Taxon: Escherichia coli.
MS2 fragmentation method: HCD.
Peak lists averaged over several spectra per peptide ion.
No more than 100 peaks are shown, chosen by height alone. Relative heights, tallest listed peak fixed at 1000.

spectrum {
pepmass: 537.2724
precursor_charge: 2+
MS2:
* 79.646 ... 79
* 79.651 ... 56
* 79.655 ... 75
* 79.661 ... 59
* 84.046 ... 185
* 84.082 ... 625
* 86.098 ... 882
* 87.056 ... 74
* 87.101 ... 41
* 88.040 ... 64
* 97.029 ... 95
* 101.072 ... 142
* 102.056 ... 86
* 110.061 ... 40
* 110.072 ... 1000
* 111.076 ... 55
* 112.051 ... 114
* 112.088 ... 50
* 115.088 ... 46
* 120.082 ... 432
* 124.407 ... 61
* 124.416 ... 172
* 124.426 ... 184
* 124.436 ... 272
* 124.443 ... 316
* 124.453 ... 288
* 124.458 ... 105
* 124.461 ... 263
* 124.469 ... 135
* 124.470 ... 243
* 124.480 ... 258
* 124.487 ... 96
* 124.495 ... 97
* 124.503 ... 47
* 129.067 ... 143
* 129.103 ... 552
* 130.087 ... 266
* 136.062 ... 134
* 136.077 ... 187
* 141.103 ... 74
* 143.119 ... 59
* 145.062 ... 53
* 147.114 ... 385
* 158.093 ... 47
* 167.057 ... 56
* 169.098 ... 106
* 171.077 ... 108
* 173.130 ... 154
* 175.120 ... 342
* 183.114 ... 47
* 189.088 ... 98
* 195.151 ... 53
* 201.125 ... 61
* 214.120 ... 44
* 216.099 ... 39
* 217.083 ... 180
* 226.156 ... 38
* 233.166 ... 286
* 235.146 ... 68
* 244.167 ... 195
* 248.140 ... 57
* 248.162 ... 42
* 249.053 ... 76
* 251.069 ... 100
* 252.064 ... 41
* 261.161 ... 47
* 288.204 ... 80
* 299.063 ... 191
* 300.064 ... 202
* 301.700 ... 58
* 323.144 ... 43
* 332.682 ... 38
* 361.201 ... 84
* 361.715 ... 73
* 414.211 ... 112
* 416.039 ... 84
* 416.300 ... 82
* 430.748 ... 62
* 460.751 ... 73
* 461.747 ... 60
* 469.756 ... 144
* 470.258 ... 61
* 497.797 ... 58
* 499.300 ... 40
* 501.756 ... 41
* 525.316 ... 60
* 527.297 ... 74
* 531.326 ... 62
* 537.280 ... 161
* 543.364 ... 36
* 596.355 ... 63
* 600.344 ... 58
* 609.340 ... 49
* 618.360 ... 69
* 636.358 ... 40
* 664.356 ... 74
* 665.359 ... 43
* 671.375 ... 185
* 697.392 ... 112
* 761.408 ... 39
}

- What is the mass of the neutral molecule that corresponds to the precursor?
  The calculation (m/z − 1.00728) × 2 returns 1072.530 Da.

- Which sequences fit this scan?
  AGSDFAHQIK (99%)

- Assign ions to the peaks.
  immonium H 110.072
immonium L/I 86.098
immonium K-NH3 84.082
y1-H2O 129.103
immonium F 120.082
y1 147.114
y1-NH3 130.087
immonium Q-NH3 84.046
precursor²⁺ 537.280
b2 129.067
a2 101.072
immonium D 88.040
y5 596.355
y4 525.316
immonium H+i 111.076
immonium L/I+i 87.101
y9²⁺ 501.756
b3 216.099